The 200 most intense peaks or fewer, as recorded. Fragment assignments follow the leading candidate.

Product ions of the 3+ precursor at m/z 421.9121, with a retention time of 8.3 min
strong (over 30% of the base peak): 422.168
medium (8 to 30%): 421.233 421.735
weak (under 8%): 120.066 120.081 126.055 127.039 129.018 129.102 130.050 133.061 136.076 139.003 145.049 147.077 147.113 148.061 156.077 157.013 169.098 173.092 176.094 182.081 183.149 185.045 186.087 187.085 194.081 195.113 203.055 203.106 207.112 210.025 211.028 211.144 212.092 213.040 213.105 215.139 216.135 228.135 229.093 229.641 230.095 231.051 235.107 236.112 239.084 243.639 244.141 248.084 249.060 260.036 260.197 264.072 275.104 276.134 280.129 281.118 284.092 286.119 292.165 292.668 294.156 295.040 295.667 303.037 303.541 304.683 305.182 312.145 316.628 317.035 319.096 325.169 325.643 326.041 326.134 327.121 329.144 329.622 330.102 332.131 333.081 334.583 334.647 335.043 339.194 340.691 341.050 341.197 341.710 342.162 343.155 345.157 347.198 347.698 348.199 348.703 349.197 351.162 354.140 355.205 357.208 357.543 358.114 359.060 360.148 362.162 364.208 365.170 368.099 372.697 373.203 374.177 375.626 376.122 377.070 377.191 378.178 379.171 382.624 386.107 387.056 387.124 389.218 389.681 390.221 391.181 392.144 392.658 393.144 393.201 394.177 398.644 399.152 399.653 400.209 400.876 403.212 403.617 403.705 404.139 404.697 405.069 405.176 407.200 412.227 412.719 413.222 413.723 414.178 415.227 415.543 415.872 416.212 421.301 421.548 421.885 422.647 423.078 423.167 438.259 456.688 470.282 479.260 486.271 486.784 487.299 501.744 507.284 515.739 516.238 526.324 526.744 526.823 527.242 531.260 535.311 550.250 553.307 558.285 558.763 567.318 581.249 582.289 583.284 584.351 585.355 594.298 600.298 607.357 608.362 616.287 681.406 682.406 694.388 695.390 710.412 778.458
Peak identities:
y1 147.113
y4 487.299
y5 584.351
y6 681.406
y7 778.458
y8++ 438.259
y9++ 486.784
y10++ 535.311
y10+++ 357.208
b2 195.113
b3 292.165
b4 389.218
b5 486.271
y1-H2O 129.102
y10+++ isotope 357.543
b4 isotope 390.221
y5 isotope 585.355
y6 isotope 682.406
Best match: PPPPPPPPPSRK (confidence 0.85)
Monoisotopic mass: 1262.7135 Da | Matched intensity: 5% | Bonds covered: 8 of 11 | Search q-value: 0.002 | From protein: Probable ATP-dependent RNA helicase DDX17 (DDX17, Q92841) | Residues: 718-729 | Taxon: Homo sapiens | Observed mass: 1262.714 Da | Order taken from the database: P9-R11

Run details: Source species: Homo sapiens. Sample conditions: strain: A375; material: melanoma cells; extract: MHC class I immunopeptides (mild acid elution); method: Orbitrap Astral, data dependent acquisition. Protease: none. Spectra were acquired by HCD fragmentation.